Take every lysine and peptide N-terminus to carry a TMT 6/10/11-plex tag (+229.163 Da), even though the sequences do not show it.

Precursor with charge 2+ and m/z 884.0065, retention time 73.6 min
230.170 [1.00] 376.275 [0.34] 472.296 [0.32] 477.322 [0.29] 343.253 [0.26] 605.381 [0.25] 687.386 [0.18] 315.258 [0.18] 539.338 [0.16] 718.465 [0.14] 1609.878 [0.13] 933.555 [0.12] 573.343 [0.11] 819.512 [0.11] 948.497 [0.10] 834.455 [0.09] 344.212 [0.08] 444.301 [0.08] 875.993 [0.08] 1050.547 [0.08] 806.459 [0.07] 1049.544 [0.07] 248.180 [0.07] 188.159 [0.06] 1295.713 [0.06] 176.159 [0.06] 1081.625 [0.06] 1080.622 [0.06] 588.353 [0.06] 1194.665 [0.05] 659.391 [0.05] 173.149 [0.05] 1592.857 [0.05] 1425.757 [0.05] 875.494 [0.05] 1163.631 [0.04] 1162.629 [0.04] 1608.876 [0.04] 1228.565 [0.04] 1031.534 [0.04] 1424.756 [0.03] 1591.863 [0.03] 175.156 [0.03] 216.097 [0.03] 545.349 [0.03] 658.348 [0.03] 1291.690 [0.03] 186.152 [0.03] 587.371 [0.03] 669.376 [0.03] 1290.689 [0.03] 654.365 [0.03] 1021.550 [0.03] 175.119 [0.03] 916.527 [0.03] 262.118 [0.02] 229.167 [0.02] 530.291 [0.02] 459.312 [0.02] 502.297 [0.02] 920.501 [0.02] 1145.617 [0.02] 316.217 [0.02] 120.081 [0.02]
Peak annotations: [(120.081, "immonium F"), (216.097, "int TN"), (230.170, "tag ion"), (262.118, "int NF"), (315.258, "a1"), (343.253, "b1"), (376.275, "y1"), (444.301, "a2"), (459.312, "y2-H2O"), (472.296, "b2"), (477.322, "y2"), (545.349, "a3"), (573.343, "b3"), (587.371, "y3-H2O"), (588.353, "y3-NH3"), (605.381, "y3"), (659.391, "a4"), (669.376, "b4-H2O"), (687.386, "b4"), (718.465, "y4"), (806.459, "a5"), (819.512, "y5"), (834.455, "b5"), (875.494, "prec-NH3++"), (875.993, "prec-NH3++ 13C"), (916.527, "y6-NH3"), (920.501, "a6"), (933.555, "y6"), (948.497, "b6"), (1021.550, "a7"), (1031.534, "b7-H2O"), (1049.544, "b7"), (1050.547, "b7 13C"), (1080.622, "y7"), (1081.625, "y7 13C"), (1162.629, "b8"), (1163.631, "b8 13C"), (1194.665, "y8"), (1290.689, "b9"), (1291.690, "b9 13C"), (1295.713, "y9"), (1424.756, "y10"), (1425.757, "y10 13C")]
Shortlist:
1) LETNFNTLQTK - 0.99
Elemental formula: C73[13C]8H133N17[15N]2O24
Error: +0.3 ppm
Explained intensity: 82%
Protein match: Alpha-actinin, sarcomeric (Actn, P18091)
Observed mass: 1765.998 Da
Stretches of unproven order: none

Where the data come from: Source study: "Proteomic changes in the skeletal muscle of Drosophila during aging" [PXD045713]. The specimen is from Drosophila melanogaster. Conditions of this sample: run type: fraction series; strain: w1118; material: thorax (skeletal muscle), male; mixed conditions: age 1 week and 8 weeks; fraction: 1. Proteins were subjected to digestion with trypsin. Fragmentation was carried out by HCD, with Orbitrap Fusion as the instrument.